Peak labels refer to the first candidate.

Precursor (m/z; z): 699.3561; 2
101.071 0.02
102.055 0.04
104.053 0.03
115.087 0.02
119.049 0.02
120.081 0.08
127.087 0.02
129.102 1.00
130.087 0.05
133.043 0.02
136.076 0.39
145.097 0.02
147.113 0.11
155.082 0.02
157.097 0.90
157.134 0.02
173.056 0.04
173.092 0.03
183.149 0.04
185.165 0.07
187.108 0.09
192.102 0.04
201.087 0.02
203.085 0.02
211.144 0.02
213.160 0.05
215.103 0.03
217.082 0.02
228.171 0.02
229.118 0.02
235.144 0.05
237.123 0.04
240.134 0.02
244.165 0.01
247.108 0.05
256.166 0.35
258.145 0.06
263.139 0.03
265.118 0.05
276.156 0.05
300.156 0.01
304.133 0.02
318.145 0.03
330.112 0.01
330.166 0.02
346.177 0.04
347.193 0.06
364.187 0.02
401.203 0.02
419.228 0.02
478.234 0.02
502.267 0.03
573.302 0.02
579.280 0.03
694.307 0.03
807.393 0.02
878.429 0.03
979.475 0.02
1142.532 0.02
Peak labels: y1 at 147.11, y2 at 276.16, y3 at 347.19, y4 at 478.23, y5 at 579.28, y6 at 694.31, y7 at 807.39, y8 at 878.43, y9 at 979.48, y10 at 1142.53, b1 at 157.10, b2 at 256.17, b3 at 419.23, y1-17 at 130.09, y2-18 at 258.15, y3-17 at 330.17, b4-18 at 502.27, b5-18 at 573.30, a1 at 129.10, a2 at 228.17, internal TA-28 at 145.10, internal TA-18 at 155.08, internal TA at 173.09, internal AE at 201.09, internal MA at 203.09, internal DT at 217.08, internal LD at 229.12, internal VY-28 at 235.14, internal YT-28 at 237.12, internal YT-18 at 247.11, internal VY at 263.14, internal YT at 265.12, internal ALD at 300.16, internal TMA at 304.13, internal VYT-18 at 346.18, internal VYT at 364.19, internal TALD at 401.20, immonium E at 102.06, immonium M at 104.05, immonium Y at 136.08
Candidate: (carb)-IVYTALDTMAEK
How sure: 90%
Modifications: carbamylation on the N-terminus
Calculated monoisotopic mass: 1396.6908 Da
Precursor mass error: +4.9 ppm
Matched intensity: 85%
Cleavages seen: 11 of 11
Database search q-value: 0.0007
Organism: Vibrio anguillarum
Precursor neutral mass: 1396.698 Da

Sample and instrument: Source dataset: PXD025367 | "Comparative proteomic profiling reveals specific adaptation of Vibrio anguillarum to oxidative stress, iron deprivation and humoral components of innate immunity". This one is from Vibrio anguillarum. Proteolysis: trypsin. Spectra were acquired by HCD fragmentation; the instrument was Q Exactive.